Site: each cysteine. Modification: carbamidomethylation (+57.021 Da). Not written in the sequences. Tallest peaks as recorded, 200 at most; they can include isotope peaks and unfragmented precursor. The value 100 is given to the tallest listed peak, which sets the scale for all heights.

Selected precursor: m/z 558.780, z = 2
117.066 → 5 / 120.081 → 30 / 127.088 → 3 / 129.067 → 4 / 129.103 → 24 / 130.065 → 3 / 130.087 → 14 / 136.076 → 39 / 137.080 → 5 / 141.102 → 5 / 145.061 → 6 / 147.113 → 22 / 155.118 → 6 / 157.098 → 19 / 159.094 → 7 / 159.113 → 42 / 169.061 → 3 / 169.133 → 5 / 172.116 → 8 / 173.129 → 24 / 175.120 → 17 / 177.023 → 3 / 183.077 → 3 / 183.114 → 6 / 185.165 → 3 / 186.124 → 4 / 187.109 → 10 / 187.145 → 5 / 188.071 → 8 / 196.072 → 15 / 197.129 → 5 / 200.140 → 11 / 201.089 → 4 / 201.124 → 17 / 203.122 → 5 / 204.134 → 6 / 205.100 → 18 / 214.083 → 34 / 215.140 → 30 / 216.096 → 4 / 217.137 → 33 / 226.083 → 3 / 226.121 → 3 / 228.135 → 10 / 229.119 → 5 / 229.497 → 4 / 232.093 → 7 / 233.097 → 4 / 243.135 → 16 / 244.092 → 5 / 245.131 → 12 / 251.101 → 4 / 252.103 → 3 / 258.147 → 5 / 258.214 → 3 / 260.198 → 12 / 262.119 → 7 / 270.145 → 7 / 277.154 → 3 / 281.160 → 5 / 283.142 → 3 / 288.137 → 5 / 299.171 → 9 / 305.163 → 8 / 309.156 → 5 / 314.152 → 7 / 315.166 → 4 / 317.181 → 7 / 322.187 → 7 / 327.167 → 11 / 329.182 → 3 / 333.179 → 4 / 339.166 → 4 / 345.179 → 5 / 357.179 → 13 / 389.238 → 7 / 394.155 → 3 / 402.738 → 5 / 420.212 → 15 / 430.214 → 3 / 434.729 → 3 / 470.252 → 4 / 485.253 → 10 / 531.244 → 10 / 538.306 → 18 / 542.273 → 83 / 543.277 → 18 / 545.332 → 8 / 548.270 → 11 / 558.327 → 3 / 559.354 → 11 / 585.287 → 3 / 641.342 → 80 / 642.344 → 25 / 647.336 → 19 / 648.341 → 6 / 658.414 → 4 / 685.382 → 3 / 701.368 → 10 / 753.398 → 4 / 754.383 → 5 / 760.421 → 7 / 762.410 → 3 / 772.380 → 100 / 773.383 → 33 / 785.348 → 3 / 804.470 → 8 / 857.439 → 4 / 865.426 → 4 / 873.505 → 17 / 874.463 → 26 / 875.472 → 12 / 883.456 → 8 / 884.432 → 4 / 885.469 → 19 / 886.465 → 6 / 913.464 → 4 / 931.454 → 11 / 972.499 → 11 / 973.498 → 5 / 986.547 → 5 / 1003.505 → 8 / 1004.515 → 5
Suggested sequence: GSSLMVGYFR, probability 0.99
PTMs: none
Explained intensity: 41%
Fragment assignments:
117.066: a2+
120.081: Imm-F
136.076: Imm-Y
137.080: Imm-Y 13C
145.061: b2+
175.120: y1+
214.083: b3-H2O+
232.093: b3+
288.137: internal MVG
305.163: y2-NH3+
317.181: a4+
322.187: y2+
327.167: b4-H2O+
345.179: b4+
434.729: y7-NH3++
485.253: y3+
542.273: y4+
543.277: y4+ 13C
641.342: y5+
642.344: y5+ 13C
772.380: y6+
773.383: y6+ 13C
885.469: y7+
972.499: y8+
973.498: y8+ 13C
Likely interfering peptide: MLTNIGVELK [z=2] - y1+ 147.113, b2+ 245.131, y2+ 260.198, y3+ 389.238, y5+ 545.332, y6+ 658.414, y8+ 873.505

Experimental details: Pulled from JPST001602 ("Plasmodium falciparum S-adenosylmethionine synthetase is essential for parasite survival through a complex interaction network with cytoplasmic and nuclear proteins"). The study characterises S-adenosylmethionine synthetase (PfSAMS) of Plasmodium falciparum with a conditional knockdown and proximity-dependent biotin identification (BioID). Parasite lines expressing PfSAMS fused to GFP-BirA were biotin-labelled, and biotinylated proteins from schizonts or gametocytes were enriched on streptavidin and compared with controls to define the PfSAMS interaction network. Recorded for this sample: organism: Plasmodium falciparum; strain: NF54; extract: streptavidin pull-down of biotinylated proteins; method: nanoLC-MS/MS Orbitrap Exploris 480 DDA positive mode. Protein digestion was performed with trypsin. Fragmentation mode: HCD.